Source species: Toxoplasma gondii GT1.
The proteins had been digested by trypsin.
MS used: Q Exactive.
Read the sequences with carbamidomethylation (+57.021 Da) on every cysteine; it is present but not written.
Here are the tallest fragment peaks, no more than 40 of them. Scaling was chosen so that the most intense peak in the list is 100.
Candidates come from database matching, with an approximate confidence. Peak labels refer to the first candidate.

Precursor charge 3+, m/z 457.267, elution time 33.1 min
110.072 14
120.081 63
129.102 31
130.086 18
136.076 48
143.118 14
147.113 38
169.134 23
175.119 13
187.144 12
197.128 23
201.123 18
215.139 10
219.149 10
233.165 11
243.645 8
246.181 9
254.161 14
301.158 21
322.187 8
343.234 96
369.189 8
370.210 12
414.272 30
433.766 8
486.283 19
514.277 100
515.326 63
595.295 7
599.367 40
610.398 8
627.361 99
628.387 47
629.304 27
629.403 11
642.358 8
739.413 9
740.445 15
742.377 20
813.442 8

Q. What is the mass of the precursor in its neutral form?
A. The expression (m/z − 1.00728) × 3 evaluates to 1368.779 Da.

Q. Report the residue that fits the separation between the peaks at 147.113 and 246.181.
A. The gap amounts to 99.068; the matching residue is valine (V) at residue mass 99.068.

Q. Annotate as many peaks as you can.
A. 129.102 y1-H2O, 130.086 y1-NH3, 136.076 immonium Y, 147.113 y1, 169.134 int PV-CO, 187.144 int LT-CO, 197.128 int PV, 215.139 int LT, 246.181 y2, 254.161 int PR, 343.234 y3, 369.189 b3, 414.272 y4, 514.277 b9++, 610.398 y6-H2O, 627.361 int PRPYL, 629.304 b5, 740.445 int PRPYLL

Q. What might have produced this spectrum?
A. DPRPYLLTAPVK
Confidence in the match: very strong

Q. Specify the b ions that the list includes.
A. b3, b5 and b9.

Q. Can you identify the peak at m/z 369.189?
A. m/z 369.189 = b3; the first 3 residues (DPR), charge 1+.

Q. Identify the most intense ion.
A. m/z 514.277 is labelled b9++, which refers to the first 9 residues (DPRPYLLTA), charge 2+.